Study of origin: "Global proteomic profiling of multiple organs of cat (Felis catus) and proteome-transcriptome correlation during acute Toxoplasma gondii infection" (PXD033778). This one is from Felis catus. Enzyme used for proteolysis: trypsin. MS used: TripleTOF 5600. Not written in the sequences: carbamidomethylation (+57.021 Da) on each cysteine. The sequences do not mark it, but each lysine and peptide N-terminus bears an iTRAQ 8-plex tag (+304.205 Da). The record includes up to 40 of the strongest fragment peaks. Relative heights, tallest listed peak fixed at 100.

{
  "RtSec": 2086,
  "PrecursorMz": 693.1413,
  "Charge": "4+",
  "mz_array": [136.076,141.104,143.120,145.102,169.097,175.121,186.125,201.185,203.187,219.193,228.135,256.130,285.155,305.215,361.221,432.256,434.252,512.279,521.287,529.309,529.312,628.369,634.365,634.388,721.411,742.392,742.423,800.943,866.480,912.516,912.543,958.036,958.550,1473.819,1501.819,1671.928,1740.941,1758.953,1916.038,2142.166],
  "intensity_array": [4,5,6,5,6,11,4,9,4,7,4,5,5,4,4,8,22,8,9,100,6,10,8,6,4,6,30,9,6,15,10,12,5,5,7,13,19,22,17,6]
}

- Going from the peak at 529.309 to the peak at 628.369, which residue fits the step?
  A residue mass of 99.068, that of valine (V), matches the observed gap of 99.060.

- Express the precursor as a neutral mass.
  The calculation (m/z − 1.00728) × 4 returns 2768.536 Da.

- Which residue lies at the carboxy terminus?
  Arginine, R.

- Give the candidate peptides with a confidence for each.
  ESLSGQAASRPLVASVGLNVPASVR
Confidence in the match: firm, 99%

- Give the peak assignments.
  PA internal = 169.097, y1+ = 175.121, LN internal = 228.135, PAS internal = 256.130, GLN internal = 285.155, y3+ = 361.221, y4+ = 432.256, b1+ = 434.252, y5-NH3+ = 512.279, b2+ = 521.287, y5+ = 529.309, y6+ = 628.369, b3+ = 634.365, b4+ = 721.411, y7+ = 742.423, b13++ = 800.943, y9+ = 912.516, b17++ = 958.036, a12+ = 1473.819, b12+ = 1501.819, b14+ = 1671.928, b15-H2O+ = 1740.941, b15+ = 1758.953, b19+ = 2142.166

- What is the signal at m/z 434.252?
  m/z 434.252 is due to b1+, that is, the first residue (E), charge 1+.

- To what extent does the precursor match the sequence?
  The calculated m/z comes out at 693.1436, for an error of -3.3 ppm.